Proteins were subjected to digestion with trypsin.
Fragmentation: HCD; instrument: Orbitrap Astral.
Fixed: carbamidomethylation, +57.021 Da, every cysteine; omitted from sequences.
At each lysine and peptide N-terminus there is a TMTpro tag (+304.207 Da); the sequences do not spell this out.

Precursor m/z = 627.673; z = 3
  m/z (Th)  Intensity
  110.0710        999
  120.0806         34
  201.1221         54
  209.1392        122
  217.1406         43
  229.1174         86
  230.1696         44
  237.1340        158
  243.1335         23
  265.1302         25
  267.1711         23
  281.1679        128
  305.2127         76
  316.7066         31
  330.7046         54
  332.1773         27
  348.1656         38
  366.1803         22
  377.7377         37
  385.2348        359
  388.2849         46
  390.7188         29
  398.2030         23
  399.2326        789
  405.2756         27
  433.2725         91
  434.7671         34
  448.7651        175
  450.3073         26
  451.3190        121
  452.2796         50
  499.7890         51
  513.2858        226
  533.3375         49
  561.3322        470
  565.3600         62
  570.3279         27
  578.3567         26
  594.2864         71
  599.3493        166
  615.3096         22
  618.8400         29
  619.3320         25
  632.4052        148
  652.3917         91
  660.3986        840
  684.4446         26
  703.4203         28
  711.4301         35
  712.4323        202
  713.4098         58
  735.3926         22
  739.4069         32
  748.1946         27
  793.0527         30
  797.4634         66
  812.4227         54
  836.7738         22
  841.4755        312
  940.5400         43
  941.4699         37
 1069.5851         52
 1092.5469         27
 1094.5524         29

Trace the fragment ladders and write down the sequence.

The precursor m/z of 627.673 at charge 3+ translates to a neutral mass of 1879.997 Da.

y ions read from the C-terminal end; the starting point is water plus a proton (19.018):
y1 451.3190: +432.3012 = K(+304.21)
y2 565.3600: +114.0410 = N
y3 652.3917: +87.0317 = S
y4 812.4227: +160.0310 = C(+57.02)
y5 941.4699: +129.0472 = E
What remains between the final y ion and the whole peptide (MH+)? 939.53 = an unread stretch

b series read N-terminus first; origin at a proton (1.007):
b1 452.2796: +451.2723 = F with the terminal +304.21
b2 599.3493: +147.0697 = F
b3 712.4323: +113.0830 = L/I
b4 841.4755: +129.0432 = E
b5 940.5400: +99.0645 = V
b6 1069.5851: +129.0451 = E

The peptide FFIEVECSNK is the match, with a theoretical mass of 1880.000 Da. These steps cannot tell L from I.

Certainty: confident
Peak labels:
b4: 841.48
b3: 712.43
b2: 599.35
y1: 451.32
y3: 652.39
cleaved tag: 305.21
y2: 565.36
y4: 812.42
b6: 1069.59
b1: 452.28
b5: 940.54
y5: 941.47
immonium F: 120.08
a3: 684.44
y4-NH3²⁺: 398.20